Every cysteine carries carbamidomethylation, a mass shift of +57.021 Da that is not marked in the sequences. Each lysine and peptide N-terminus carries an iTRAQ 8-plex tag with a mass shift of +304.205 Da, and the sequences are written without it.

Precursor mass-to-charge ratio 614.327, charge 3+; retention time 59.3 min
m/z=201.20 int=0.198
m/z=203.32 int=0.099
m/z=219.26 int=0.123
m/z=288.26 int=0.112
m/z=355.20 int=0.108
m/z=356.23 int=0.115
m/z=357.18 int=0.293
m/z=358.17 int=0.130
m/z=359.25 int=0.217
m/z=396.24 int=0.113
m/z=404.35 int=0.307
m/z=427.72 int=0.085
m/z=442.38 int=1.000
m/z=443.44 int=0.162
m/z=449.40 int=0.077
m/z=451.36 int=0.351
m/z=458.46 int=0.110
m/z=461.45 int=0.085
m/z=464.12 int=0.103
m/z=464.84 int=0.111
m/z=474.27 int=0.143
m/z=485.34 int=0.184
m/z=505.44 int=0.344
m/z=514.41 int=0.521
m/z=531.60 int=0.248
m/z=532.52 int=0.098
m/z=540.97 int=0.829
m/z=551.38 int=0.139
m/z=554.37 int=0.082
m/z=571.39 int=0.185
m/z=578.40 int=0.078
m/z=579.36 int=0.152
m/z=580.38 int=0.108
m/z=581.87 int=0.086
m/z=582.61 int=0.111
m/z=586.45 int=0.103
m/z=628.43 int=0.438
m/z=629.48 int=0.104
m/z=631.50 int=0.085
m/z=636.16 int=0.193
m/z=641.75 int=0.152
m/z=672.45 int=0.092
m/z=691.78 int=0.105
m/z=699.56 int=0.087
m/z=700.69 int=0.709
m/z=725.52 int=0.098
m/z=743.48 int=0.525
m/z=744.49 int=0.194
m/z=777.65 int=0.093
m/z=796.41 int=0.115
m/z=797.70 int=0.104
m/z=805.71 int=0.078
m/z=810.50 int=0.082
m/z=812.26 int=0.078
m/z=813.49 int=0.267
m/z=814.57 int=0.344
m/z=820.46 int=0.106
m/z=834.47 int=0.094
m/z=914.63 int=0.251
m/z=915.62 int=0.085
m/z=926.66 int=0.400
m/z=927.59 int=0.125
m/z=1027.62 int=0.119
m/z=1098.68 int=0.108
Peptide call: VFFDITADGEPLGR (confident)
Theoretical neutral mass: 1839.9674 Da; Bond coverage: 10 of 13; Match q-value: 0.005; Peptide ends: one end was not made by the enzyme; Stretches of unproven order: F3-D4, P11-L12, G13-R14
Assigned peaks:
b1	404.35
y4	442.38
y4 13C	443.44
y9-18^2	449.40
y9^2	458.46
b6^2 or y10^2	514.41
b7-18^2	540.97
b2	551.38
y5-17	554.37
y5	571.39
y6	628.43
y6 13C	629.48
b9^2	636.16
b10^2	700.69
y7	743.48
y7 13C	744.49
b12^2	805.71
b4	813.49
y8	814.57
b5	926.66
b5 13C	927.59
b6	1027.62
b7	1098.68

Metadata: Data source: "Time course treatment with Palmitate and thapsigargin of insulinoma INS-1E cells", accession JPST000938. This one is from Rattus rattus. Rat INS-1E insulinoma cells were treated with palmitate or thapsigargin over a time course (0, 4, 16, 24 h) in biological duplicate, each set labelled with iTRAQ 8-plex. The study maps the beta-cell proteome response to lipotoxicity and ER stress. Proteolysis was carried out with trypsin. These are CID spectra acquired on LTQ Orbitrap Velos. Fragment m/z values are accurate only to about 0.5.